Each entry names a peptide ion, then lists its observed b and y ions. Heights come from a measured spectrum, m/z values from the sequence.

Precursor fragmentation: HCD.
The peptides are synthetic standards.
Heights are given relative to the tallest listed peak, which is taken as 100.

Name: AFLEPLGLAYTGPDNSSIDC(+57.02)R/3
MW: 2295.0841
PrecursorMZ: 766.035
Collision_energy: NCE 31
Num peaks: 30
175.12 31 y1
219.11 95 b2
332.20 56 b3
335.15 100 y2
426.19 1 y7^2+
450.18 35 y3
461.24 16 b4
532.23 39 y9^2+
560.74 8 y10^2+
563.26 18 y4
611.26 10 y11^2+
650.29 51 y5
671.38 4 b6
692.79 6 y12^2+
728.40 22 b7
737.32 45 y6
841.48 21 b8
851.37 34 y7
869.91 8 y16^2+
912.52 20 b9
918.43 6 y17^2+
966.39 8 y8
1039.50 1 y19^2+
1063.45 50 y9
1075.58 2 b10
1120.47 61 y10
1221.52 15 y11
1384.58 19 y12
1455.62 8 y13
1625.72 2 y15

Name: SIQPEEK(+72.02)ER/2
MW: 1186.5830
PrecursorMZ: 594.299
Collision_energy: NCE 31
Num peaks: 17
175.12 27 y1
201.12 27 b2
304.16 10 y2
329.18 11 b3
381.69 1 y5^2+
426.23 1 b4
430.21 13 y6^2+
494.24 2 y7^2+
504.28 11 y3
555.28 2 b5
633.32 7 y4
684.32 1 b6
762.36 6 y5
859.42 100 y6
884.44 1 b7
987.47 18 y7
1013.48 1 b8

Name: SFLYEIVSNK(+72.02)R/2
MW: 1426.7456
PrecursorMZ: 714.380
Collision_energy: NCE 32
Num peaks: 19
175.12 22 y1
235.11 100 b2
348.19 52 b3
375.24 6 y2
489.28 20 y3
511.26 8 b4
540.79 1 y8^2+
576.31 63 y4
597.33 1 y9^2+
627.32 2 b10^2+
640.30 14 b5
675.38 87 y5
753.38 3 b6
788.46 63 y6
852.45 2 b7
917.51 62 y7
1053.53 1 b9
1080.57 48 y8
1193.65 13 y9